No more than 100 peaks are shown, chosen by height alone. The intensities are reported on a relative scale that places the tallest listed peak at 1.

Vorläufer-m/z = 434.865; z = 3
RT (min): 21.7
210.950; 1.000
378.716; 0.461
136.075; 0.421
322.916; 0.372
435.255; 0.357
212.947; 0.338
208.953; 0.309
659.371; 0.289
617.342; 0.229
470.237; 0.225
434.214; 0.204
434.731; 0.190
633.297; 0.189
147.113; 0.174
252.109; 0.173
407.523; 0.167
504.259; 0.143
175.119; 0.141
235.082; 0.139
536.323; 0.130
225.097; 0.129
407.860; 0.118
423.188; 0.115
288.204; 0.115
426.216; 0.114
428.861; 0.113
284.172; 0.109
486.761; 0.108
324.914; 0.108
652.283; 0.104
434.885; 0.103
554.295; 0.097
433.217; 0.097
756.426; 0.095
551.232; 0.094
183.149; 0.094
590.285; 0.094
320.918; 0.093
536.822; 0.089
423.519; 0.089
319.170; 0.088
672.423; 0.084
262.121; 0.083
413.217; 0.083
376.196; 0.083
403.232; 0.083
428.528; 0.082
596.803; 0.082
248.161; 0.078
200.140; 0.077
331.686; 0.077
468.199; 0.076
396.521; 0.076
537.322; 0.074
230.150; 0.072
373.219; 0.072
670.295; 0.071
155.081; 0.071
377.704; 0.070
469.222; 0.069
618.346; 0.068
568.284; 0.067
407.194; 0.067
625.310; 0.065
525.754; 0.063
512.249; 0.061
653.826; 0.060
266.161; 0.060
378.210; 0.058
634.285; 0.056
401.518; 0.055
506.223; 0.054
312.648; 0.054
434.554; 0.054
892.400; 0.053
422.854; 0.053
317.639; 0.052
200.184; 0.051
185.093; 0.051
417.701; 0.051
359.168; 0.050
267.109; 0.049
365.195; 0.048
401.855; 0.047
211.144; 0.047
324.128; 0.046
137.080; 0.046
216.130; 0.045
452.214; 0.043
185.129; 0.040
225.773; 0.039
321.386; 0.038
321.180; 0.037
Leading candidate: HSWGTTYGEHK (0.99)
Backbone bonds with an ion: 7 of 10 | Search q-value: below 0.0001
Identified fragments: 147.113 = y_1+, 284.172 = y_2+, 413.217 = y_3+, 470.237 = y_4+, 633.297 = y_5+, 225.097 = b_2+, 468.199 = b_4+, 670.295 = b_6+, 266.161 = y_2-H2O+, 359.168 = y_6-NH3++, 551.232 = b_5-H2O+, 652.283 = b_6-H2O+, 428.861 = parent-H2O+++, 136.075 = Imm-Y, 137.080 = Imm-Y isotope

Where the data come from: Species of origin: Cricetulus griseus. Recorded for this sample: strain: CHO-K1 (monoclonal antibody producing); material: cells; medium: SFM-II; treatment: 37 °C (no shift). The sample was digested using trypsin. How were the spectra acquired? On Orbitrap Eclipse, using HCD.